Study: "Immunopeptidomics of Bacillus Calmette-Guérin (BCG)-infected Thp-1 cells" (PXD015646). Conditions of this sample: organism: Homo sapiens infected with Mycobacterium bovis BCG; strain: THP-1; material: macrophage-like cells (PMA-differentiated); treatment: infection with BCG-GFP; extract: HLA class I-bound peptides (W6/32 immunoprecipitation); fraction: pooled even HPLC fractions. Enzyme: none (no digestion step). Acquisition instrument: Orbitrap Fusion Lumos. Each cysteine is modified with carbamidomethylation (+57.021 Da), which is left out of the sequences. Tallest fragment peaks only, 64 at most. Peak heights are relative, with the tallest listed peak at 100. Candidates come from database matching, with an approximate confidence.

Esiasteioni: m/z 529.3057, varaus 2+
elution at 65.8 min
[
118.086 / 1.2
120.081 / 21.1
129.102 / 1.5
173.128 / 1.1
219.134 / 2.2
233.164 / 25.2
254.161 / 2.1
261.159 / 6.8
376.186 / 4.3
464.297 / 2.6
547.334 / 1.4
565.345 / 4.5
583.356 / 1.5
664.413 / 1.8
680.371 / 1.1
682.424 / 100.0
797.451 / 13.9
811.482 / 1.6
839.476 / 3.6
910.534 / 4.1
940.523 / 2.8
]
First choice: FLDPRPLTV
Reliability: very high, 99%
Mods: none | Precursor mass error: +0.1 ppm | Explained intensity: 97% | Bond coverage: 5 of 8 | Measured neutral mass: 1056.597 Da | Order not shown by the fragments: P4-L7
Ions assigned: [(682.424, "y6"), (233.164, "a2"), (120.081, "immonium F"), (797.451, "y7"), (261.159, "b2"), (565.345, "internal PRPLT"), (376.186, "b3"), (910.534, "y8"), (839.476, "b7"), (940.523, "b8"), (464.297, "internal PRPL"), (219.134, "y2"), (254.161, "internal PR"), (664.413, "y6-H2O"), (811.482, "a7"), (118.086, "y1")]